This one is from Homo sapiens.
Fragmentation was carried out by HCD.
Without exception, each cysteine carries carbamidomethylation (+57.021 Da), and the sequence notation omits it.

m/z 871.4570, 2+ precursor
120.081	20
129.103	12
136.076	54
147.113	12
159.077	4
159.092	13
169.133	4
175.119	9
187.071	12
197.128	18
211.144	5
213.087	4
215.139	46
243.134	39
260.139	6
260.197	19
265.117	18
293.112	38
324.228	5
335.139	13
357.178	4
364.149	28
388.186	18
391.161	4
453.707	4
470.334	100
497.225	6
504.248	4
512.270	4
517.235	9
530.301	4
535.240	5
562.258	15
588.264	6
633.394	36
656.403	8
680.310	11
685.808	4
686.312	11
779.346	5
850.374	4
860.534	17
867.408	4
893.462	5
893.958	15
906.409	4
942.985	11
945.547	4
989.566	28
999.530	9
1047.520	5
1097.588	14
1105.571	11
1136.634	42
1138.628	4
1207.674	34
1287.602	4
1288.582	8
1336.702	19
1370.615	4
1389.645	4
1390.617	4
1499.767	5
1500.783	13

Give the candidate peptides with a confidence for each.
EIYEAFENIYPILK (high)

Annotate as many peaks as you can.
imm(F) at 120.081, y1-H2O at 129.103, imm(Y) at 136.076, y1 at 147.113, internal-PI at 211.144, a2 at 215.139, b2 at 243.134, y2 at 260.197, internal-YE-CO at 265.117, internal-YE at 293.112, internal-PIL at 324.228, internal-ENI at 357.178, internal-YEA at 364.149, b3-H2O at 388.186, internal-FEN at 391.161, y4 at 470.334, internal-FENI at 504.248, b4 at 535.240, b5-H2O at 588.264, y5 at 633.394, y8 at 989.566, y9 at 1136.634, y10 at 1207.674, y11 at 1336.702, y12 at 1499.767

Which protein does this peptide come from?
TATA-box-binding protein (TBP, P20226), residues 320 to 333; number of other genes with the same peptide: 1.

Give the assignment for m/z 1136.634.
For m/z 1136.634, the assignment is y9: the last 9 residues (FENIYPILK), charge 1+.